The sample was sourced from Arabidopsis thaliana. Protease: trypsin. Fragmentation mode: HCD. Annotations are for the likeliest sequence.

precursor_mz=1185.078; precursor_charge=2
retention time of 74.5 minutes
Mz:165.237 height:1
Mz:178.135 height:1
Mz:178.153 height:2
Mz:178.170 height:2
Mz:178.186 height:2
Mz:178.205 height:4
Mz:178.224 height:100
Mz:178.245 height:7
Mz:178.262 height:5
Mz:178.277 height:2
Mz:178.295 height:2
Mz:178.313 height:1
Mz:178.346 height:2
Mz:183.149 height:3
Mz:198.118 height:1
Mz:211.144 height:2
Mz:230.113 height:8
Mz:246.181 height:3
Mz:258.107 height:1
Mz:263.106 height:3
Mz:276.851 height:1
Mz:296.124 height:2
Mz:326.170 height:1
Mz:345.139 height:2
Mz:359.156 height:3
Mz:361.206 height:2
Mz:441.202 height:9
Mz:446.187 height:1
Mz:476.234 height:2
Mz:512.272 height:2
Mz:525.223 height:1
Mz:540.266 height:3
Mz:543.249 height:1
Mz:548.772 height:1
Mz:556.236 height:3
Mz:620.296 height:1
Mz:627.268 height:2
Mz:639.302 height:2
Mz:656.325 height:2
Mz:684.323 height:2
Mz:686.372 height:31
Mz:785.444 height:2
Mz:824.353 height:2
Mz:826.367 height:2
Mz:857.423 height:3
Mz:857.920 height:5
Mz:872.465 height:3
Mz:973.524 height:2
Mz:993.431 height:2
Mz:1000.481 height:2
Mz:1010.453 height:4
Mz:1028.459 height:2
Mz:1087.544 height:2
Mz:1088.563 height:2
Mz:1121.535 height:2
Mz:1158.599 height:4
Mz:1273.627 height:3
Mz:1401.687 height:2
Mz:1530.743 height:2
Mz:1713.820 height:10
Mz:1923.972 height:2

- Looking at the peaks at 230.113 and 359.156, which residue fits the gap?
  The gap amounts to 129.043; the matching residue is glutamate (E) at residue mass 129.043.

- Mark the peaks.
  [(246.181, "y2+ +VK"), (361.206, "y3+ +D"), (476.234, "y4+ +D"), (686.372, "y6+ +PL"), (785.444, "y7+ +V"), (872.465, "y8+ +S"), (973.524, "y9+ +T"), (1158.599, "y11+ +AN"), (1273.627, "y12+ +D"), (1401.687, "y13+ +Q"), (1713.820, "y17+"), (857.423, "y17++"), (1923.972, "y19+ +PL"), (230.113, "b2+ +TQ"), (359.156, "b3+ +E"), (446.187, "b4+ +S"), (656.325, "b6+ +PL"), (639.302, "b6-NH3+"), (326.170, "int PLD"), (345.139, "int QES"), (540.266, "int PLDDV"), (556.236, "int PSGAQD"), (857.920, "y17++ isotope")]

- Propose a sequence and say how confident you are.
  TQESPLPSGAQDANTSVPLDDVK (99%)

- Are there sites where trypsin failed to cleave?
  There are none.

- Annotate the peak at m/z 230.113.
  At m/z 230.113: b2+, corresponding to the first 2 residues (TQ), charge 1+.